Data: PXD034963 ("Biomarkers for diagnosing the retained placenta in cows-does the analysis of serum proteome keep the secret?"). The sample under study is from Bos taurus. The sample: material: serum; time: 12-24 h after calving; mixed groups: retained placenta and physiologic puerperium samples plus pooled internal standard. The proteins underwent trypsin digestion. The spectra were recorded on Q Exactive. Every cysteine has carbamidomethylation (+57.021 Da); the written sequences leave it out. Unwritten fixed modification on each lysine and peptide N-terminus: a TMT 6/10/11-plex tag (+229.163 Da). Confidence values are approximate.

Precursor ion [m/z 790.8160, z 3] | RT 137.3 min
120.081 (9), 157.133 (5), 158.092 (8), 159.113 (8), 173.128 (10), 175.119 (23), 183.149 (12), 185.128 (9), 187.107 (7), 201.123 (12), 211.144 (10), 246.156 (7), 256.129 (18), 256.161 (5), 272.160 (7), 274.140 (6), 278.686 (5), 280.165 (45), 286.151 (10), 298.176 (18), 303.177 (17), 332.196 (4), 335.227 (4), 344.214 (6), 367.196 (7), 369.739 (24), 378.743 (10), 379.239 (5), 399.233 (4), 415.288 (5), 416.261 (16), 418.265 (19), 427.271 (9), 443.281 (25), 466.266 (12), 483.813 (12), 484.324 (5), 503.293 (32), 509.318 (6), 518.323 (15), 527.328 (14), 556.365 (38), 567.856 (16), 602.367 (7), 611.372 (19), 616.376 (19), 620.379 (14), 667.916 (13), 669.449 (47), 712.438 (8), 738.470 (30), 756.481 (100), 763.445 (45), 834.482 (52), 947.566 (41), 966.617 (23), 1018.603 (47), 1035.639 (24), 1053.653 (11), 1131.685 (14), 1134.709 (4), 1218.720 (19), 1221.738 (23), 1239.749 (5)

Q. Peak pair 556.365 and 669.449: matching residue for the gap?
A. Observed 113.084, residue mass 113.084, matched to leucine or isoleucine (L/I).

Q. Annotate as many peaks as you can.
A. 120.081 is F immonium, 157.133 is IA-CO internal, 158.092 is y1-NH3, 159.113 is SV-CO internal, 173.128 is LS-CO internal, 175.119 is y1, 183.149 is PL-CO internal, 185.128 is IA internal, 187.107 is SV internal, 201.123 is LS internal, 211.144 is PL internal, 246.156 is y2, 256.129 is SVS-H2O internal, 272.160 is SIA internal, 274.140 is SVS internal, 280.165 is LSP-H2O internal, 286.151 is y3-NH3, 298.176 is LSP internal, 303.177 is y3, 332.196 is LAF internal, 344.214 is b1, 399.233 is y4-NH3, 415.288 is a2, 416.261 is y4, 443.281 is b2, 503.293 is y5, 556.365 is b3, 616.376 is y6, 669.449 is b4, 738.470 is b5-H2O, 756.481 is b5, 763.445 is y7, 834.482 is y8, 947.566 is y9, 966.617 is b7, 1018.603 is y10, 1035.639 is b8-H2O, 1053.653 is b8, 1131.685 is y11, 1134.709 is b9-H2O, 1218.720 is y12, 1221.738 is b10-H2O, 1239.749 is b10

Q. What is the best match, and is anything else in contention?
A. NVILSPLSVSIALAFLSLGAR
Confidence in the match: confident